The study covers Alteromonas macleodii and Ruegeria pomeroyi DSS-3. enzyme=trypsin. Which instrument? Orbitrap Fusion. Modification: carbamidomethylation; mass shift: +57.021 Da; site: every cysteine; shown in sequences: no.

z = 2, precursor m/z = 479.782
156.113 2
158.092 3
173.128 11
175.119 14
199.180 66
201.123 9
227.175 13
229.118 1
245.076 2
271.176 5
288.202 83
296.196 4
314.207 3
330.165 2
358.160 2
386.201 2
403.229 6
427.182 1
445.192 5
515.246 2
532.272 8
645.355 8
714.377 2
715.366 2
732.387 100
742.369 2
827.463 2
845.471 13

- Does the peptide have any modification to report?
  None.

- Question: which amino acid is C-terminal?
  R, that is, arginine.

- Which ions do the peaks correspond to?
  y1 = 175.12; y2 = 288.20; y3 = 403.23; y4 = 532.27; y5 = 645.36; y6 = 732.39; y7 = 845.47; b2 = 227.18; b3 = 314.21; y1-NH3 = 158.09; y2-NH3 = 271.18; y3-NH3 = 386.20; y4-NH3 = 515.25; y6-H2O = 714.38; y6-NH3 = 715.37; y7-H2O = 827.46; b3-H2O = 296.20; a2 = 199.18; internal-IS-CO = 173.13; internal-IS = 201.12; internal-DI = 229.12; internal-ED = 245.08; internal-SIE = 330.17; internal-IED = 358.16; internal-SIED = 445.19

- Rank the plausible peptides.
  #1 IISIEDIR (almost certain, 99%)

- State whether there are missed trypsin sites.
  No missed sites.

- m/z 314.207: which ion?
  The peak at m/z 314.207 comes from b3, that is, the first 3 residues (IIS), charge 1+.

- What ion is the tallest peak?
  For m/z 732.387, the assignment is y6: the last 6 residues (SIEDIR), charge 1+.

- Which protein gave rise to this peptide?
  Probable branched-chain-amino-acid aminotransferase (SPO3604, Q5LMF9, Ruegeria pomeroyi), residues 136 to 143.